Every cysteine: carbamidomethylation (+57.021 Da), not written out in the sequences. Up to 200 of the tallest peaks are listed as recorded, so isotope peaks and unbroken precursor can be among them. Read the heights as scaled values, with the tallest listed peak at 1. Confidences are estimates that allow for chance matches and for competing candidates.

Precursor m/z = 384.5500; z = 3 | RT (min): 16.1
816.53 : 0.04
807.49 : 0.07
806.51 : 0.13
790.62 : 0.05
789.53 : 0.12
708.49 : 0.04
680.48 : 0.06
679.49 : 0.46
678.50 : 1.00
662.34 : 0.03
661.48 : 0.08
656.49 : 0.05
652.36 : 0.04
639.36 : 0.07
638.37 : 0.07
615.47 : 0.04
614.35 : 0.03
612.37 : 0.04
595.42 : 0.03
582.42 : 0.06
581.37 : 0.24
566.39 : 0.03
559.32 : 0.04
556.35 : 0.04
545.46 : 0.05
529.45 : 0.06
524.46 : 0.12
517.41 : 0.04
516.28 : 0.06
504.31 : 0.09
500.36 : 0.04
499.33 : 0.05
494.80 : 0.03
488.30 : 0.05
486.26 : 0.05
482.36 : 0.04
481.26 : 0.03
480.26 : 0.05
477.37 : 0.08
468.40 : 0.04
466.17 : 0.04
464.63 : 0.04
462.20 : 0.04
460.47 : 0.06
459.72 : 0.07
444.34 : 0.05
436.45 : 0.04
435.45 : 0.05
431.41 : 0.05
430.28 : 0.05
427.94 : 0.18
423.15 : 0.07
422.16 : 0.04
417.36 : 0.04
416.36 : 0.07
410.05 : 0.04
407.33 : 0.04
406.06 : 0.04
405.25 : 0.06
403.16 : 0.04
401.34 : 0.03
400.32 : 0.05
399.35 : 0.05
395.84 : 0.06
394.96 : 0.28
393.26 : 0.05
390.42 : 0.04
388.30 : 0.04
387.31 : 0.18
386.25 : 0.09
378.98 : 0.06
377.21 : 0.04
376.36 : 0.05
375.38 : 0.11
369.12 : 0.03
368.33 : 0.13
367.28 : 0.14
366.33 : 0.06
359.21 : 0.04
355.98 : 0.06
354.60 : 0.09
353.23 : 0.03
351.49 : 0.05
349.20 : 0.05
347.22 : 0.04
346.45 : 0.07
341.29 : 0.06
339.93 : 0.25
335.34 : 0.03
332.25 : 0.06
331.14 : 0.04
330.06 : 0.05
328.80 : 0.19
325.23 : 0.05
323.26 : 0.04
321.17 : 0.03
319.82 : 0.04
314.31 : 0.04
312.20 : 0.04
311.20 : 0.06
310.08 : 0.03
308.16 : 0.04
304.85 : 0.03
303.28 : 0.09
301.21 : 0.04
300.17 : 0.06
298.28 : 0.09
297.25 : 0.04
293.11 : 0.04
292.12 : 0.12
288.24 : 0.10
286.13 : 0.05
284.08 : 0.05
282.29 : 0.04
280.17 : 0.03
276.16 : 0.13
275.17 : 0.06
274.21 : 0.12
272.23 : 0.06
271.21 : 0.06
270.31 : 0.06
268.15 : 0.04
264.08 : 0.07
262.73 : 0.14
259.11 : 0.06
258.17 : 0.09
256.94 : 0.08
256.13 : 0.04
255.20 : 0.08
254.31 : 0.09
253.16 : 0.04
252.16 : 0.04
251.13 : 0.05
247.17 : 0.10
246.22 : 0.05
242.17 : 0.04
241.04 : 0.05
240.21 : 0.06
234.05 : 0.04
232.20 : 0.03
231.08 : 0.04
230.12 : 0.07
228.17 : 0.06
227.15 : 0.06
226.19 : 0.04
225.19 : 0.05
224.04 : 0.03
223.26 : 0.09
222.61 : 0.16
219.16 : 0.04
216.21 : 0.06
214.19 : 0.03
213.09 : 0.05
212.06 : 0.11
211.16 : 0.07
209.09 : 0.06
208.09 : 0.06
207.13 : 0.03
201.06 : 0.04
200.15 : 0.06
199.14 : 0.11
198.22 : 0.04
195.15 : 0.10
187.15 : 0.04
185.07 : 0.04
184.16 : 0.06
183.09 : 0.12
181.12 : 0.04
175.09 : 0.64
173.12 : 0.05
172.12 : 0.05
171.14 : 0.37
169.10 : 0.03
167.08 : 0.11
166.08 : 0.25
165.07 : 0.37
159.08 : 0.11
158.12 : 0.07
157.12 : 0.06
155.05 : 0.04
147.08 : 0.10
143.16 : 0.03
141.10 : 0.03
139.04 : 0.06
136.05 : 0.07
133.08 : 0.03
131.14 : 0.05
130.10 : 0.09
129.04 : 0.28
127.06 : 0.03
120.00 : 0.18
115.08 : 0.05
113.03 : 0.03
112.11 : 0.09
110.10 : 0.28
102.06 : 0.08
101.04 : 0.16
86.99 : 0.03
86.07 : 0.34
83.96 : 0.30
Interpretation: VVM(+15.99)QPGHIVR
Estimated probability: 0.99
Chemical formula: C50H86N16O13S | Monoisotopic mass: 1150.6281 Da | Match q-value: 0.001 | Residues whose order the peaks leave open: none
Labelled peaks:
mz,ion
86.07,imm L/I
110.10,imm H
171.14,a2
175.09,y1
199.14,b2
262.73,y4²⁺
274.21,y2
339.93,y6²⁺
387.31,y3
388.30,y3 M+1
524.46,y4
581.37,y5
582.42,y5 M+1
678.50,y6
679.49,y6 M+1
806.51,y7
807.49,y7 M+1

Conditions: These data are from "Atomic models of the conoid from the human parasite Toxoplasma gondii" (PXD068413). Species of origin: Toxoplasma gondii. Cleaved with trypsin. Analysis was carried out on Orbitrap Eclipse. MS2 resolution: low (0.5 m/z tolerance).